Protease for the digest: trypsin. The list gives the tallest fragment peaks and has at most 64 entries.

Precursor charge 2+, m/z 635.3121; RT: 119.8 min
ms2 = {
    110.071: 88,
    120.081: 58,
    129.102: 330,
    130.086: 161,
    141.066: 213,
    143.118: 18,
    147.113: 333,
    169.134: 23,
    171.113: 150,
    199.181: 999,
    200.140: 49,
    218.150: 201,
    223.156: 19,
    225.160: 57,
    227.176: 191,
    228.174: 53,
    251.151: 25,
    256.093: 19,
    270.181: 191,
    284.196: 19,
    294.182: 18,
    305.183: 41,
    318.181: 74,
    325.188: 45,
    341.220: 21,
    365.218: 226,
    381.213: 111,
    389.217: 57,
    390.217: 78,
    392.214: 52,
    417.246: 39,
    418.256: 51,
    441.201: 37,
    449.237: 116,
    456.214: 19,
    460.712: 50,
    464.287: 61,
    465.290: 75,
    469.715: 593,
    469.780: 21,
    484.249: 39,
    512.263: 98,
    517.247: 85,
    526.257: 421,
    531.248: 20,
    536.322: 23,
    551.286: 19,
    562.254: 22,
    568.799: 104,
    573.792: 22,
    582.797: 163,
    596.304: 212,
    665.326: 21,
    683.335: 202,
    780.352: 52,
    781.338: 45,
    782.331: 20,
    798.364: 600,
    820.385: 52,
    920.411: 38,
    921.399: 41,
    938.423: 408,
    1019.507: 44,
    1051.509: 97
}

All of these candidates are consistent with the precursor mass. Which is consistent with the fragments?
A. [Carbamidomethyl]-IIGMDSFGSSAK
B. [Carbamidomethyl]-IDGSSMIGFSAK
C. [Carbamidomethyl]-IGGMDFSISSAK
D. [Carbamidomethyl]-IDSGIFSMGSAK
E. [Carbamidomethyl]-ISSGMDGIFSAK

Answer: A
A count of matched b and y ions gives 11 for A, 4 for B, 5 for C, 5 for D and 4 for E.

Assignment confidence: 85%
Ions assigned: y1 (147.113) | y2 (218.150) | y3 (305.183) | y4 (392.214) | y5 (449.237) | y6 (596.304) | y7 (683.335) | y8 (798.364) | b1 (171.113) | b2 (284.196) | b3 (341.220) | y1-18 (129.102) | y1-17 (130.086) | y2-18 (200.140) | y7-18 (665.326) | y8-18 (780.352) | y8-17 (781.338) | a1 (143.118) | imm F (120.081)